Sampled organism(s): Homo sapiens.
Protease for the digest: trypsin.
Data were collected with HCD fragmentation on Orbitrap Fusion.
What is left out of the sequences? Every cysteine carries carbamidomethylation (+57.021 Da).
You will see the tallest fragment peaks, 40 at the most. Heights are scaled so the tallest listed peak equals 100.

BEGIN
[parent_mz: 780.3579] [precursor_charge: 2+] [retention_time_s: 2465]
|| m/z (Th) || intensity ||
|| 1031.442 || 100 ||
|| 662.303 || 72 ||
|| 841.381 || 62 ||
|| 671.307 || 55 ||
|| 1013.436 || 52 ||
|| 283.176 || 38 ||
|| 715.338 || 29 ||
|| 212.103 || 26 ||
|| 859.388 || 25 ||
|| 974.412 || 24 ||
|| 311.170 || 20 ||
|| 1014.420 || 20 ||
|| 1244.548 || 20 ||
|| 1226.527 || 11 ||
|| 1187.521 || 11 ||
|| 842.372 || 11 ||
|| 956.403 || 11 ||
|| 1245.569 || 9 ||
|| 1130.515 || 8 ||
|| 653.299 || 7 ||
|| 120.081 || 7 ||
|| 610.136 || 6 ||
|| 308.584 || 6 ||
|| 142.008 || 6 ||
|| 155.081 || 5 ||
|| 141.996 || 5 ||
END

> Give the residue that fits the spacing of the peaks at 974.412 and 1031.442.
A difference of 57.030 is observed; it matches glycine (G), residue mass 57.021.

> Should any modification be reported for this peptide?
No, there is none to report.

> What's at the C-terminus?
R (arginine).

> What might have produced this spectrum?
FAPGGVGDSGPGEEQR
Reliability: 0.99

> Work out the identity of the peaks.
mz,ion
1031.442,y10
662.303,y14-H2O^2+
841.381,y8-H2O
671.307,y14^2+
1013.436,y10-H2O
715.338,y6
212.103,int(PGG)
859.388,y8
974.412,y9
311.170,int(PGGV)
1014.420,y10-NH3
1244.548,y13
1226.527,y13-H2O
1187.521,y12
842.372,y8-NH3
956.403,y9-H2O
1130.515,y11
120.081,imm(F)
155.081,int(PG)

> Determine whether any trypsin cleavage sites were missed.
Zero.

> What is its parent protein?
Sestrin-2 (SESN2, P58004), residues 18 to 33.

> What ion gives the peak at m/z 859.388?
m/z 859.388 is due to y8, that is, the last 8 residues (SGPGEEQR), charge 1+.

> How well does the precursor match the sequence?
Theoretical m/z = 780.3579, thus error = 0.0 ppm.